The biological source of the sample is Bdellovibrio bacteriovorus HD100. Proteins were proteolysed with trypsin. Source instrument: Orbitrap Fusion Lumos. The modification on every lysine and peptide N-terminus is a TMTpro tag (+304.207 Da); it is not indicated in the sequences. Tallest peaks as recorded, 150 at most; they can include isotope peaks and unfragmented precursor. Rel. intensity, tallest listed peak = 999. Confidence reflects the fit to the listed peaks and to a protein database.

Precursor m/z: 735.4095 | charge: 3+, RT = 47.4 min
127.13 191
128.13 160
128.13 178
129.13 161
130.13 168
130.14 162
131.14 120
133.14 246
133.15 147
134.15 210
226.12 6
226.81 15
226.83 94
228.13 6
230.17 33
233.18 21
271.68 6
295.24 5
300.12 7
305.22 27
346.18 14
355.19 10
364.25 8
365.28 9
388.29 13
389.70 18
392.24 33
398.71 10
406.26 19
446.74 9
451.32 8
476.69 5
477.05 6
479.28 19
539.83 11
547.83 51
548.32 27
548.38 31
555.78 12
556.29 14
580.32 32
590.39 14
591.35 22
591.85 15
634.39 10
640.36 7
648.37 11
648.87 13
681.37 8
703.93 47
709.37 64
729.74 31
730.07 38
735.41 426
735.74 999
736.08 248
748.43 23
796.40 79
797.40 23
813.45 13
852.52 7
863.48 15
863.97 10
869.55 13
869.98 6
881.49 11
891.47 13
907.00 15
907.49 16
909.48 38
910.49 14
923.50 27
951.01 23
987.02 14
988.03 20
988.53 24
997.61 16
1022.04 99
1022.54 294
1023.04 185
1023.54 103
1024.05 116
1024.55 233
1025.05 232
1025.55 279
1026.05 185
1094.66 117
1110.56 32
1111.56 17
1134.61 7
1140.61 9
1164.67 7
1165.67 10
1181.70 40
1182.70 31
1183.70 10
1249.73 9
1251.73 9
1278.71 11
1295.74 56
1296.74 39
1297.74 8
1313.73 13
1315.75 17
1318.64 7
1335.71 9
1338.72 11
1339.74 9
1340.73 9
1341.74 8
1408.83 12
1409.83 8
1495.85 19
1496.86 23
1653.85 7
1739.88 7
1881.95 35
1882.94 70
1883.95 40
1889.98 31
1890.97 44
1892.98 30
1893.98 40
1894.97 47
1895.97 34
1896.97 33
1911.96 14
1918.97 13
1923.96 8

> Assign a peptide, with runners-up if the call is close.
SSTESLNSPGAVYKR (very strong, 99%)

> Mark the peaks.
y(4) (869.55); y(6) (997.61); y(7) (1094.66); y(7)(2+) (547.83); y(8) (1181.70); y(8)(2+) (591.35); y(9) (1295.74); y(9)(2+) (648.37); y(10) (1408.83); y(11) (1495.85); y(11)(2+) (748.43); y(13)(2+) (863.48); y(14)(2+) (907.00); b(1) (392.24); b(2) (479.28); b(3) (580.32); b(4) (709.37); b(5) (796.40); b(6) (909.48); b(8) (1110.56); y(2)-NH3 (590.39); y(4)-NH3 (852.52); y(8)-NH3 (1164.67); y(9)-NH3 (1278.71); b(6)-H2O (891.47); b(11)-NH3 (1318.64); a(1) (364.25); a(4) (681.37); a(6) (881.49); prec-NH3(3+) (729.74); prec(3+) (735.41); internal PGA (226.12); internal GAV (228.13); intact tag (305.22); reporter (127.13); reporter (128.13); reporter (128.13); reporter (129.13); reporter (130.13); reporter (130.14); reporter (131.14); reporter (133.14); reporter (133.15); reporter (134.15); y(8)(2+)+i (591.85); y(9)(2+)+i (648.87); prec-NH3(3+)+i (730.07); prec(3+)+i (735.74); prec(3+)+2i (736.08); b(5)+i (797.40); y(14)(2+)+i (907.49); b(6)+i (910.49); b(8)+i (1111.56); y(8)-NH3+i (1165.67); y(8)+i (1182.70); y(8)+2i (1183.70); y(9)+i (1296.74); y(9)+2i (1297.74); y(10)+i (1409.83); y(11)+i (1496.86)

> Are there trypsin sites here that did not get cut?
Yes, 1: after K14.